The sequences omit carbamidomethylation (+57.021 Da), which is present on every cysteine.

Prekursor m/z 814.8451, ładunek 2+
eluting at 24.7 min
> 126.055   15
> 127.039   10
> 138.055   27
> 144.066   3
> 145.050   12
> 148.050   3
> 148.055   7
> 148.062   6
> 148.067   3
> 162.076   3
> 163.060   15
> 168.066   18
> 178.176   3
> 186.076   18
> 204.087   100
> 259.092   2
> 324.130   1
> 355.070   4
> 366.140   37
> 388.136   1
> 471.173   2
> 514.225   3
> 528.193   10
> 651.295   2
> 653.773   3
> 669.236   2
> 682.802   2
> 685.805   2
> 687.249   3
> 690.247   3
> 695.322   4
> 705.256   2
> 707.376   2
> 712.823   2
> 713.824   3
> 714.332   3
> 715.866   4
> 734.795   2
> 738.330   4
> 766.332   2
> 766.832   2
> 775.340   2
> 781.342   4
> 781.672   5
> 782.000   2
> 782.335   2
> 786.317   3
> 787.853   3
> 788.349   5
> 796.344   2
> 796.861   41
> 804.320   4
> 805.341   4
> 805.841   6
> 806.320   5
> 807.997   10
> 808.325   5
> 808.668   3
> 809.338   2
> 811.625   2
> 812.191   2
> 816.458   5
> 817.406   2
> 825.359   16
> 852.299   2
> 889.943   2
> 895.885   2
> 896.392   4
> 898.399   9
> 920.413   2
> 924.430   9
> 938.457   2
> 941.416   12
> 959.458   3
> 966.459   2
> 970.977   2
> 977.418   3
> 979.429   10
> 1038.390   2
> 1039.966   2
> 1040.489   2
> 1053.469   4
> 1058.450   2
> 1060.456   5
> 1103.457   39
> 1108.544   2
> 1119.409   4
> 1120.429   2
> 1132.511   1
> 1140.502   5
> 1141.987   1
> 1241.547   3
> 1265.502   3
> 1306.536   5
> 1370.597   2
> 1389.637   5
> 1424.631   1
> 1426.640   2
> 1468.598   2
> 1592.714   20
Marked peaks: [(259.092, "b2"), (388.136, "b3"), (471.173, "b4-H2O"), (651.295, "y6"), (685.805, "y13 2+"), (687.249, "b6-H2O"), (705.256, "b6"), (738.330, "y7"), (786.317, "b7-H2O"), (804.320, "b7"), (805.841, "precursor-H2O 2+"), (806.320, "precursor-NH3 2+"), (808.325, "y8-NH3"), (825.359, "y8"), (924.430, "y9"), (1053.469, "y10"), (1140.502, "y11"), (1241.547, "y12"), (1370.597, "y13")]
Call: EEQ[Deamidated]TSEVSSNQ[Deamidated]SSSK (likely, 65%); else EEQ[Deamidated]TSEVSSN[Deamidated]QSSSK (long shot, 25%)
Too few site-determining ions to place the modification firmly.
Organism: Mus musculus

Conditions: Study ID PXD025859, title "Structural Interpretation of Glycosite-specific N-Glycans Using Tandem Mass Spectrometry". Experimental condition: organism: Mus musculus; material: brain; treatment: sialidase. Enzymatic digestion was performed using trypsin. Mass spectrometer Orbitrap Fusion Lumos, fragmentation HCD.